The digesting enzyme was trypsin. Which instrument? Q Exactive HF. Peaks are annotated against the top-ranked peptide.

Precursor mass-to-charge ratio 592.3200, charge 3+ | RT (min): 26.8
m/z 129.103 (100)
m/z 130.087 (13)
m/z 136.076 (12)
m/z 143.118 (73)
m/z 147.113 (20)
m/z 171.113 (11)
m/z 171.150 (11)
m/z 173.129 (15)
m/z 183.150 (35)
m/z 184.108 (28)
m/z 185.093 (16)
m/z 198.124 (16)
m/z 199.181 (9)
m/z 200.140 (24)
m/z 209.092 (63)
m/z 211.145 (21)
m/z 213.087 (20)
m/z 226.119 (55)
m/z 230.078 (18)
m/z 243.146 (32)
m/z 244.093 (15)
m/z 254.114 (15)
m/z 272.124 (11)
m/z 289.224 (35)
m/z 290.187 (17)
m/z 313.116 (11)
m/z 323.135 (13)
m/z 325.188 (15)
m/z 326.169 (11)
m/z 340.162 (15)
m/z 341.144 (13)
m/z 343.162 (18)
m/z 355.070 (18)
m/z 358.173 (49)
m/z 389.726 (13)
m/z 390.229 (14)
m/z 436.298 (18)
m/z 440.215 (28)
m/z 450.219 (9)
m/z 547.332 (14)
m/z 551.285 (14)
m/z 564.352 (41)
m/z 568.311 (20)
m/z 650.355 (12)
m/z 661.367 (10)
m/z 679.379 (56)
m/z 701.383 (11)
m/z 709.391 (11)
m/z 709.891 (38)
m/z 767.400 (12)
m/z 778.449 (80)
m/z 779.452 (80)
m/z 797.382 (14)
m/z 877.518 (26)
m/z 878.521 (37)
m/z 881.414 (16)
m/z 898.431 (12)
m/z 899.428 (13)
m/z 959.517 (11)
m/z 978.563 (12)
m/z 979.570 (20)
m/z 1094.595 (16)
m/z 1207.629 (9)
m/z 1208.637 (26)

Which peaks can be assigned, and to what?
| m/z | ion |
|---|---|
| 147.113 | y1+ +K |
| 289.224 | y2+ +K(+14.02) |
| 564.352 | y4+ +QF |
| 679.379 | y5+ +D |
| 778.449 | y6+ +V |
| 389.726 | y6++ |
| 877.518 | y7+ +V |
| 978.563 | y8+ +T |
| 1207.629 | y10+ +ND |
| 709.391 | y12++ +PL |
| 243.146 | b2+ +NK |
| 358.173 | b3+ +D |
| 568.311 | b5+ +PL |
| 797.382 | b7+ +ND |
| 898.431 | b8+ +T |
| 129.103 | y1-H2O+ |
| 130.087 | y1-NH3+ |
| 661.367 | y5-H2O+ |
| 226.119 | b2-NH3+ |
| 340.162 | b3-H2O+ |
| 341.144 | b3-NH3+ |
| 551.285 | b5-NH3+ |
| 325.188 | PLN internal |
| 343.162 | LND internal |
| 440.215 | DPLN internal |
| 779.452 | y6+ isotope |
| 899.428 | b8+ isotope |

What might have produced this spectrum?
NKDPLNDTVVDQFK(+14.02)K - 90%

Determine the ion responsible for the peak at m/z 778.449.
The annotation at m/z 778.449 is y6+, which stands for the last 6 residues (VDQFKK), charge 1+.

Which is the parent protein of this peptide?
Myosin heavy chain isoform L (Mhc, A0A1B1NJ80, Locusta migratoria), residues 600 to 614 (shared; other genes: 1).

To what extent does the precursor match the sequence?
Calculation gives m/z 592.3160, hence an error of +6.8 ppm.